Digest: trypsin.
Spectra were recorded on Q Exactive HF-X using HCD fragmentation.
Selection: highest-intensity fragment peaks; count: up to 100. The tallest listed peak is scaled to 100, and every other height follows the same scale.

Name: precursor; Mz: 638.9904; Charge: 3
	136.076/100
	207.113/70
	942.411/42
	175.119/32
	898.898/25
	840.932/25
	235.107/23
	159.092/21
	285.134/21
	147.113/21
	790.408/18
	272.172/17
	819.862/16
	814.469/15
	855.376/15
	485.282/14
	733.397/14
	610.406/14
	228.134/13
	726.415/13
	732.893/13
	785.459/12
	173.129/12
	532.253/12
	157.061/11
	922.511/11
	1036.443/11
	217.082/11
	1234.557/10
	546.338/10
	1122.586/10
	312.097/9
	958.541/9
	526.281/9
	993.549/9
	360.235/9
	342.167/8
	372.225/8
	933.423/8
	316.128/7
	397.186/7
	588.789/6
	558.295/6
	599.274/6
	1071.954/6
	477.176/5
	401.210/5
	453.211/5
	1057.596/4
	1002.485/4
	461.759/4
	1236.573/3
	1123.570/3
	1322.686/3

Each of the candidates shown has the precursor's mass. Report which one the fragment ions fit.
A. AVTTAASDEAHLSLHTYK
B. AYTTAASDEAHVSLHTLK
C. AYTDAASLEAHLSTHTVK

Choice C, AYTDAASLEAHLSTHTVK.

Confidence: high, 99%
Matched peaks:
136.076 → imm(Y)
207.113 → a2
840.932 → y16++
235.107 → b2
147.113 → y1
790.408 → y15++
733.397 → y14++ isotope
732.893 → y14++
785.459 → y7
922.511 → y8
1122.586 → y10
993.549 → y9
461.759 → y8++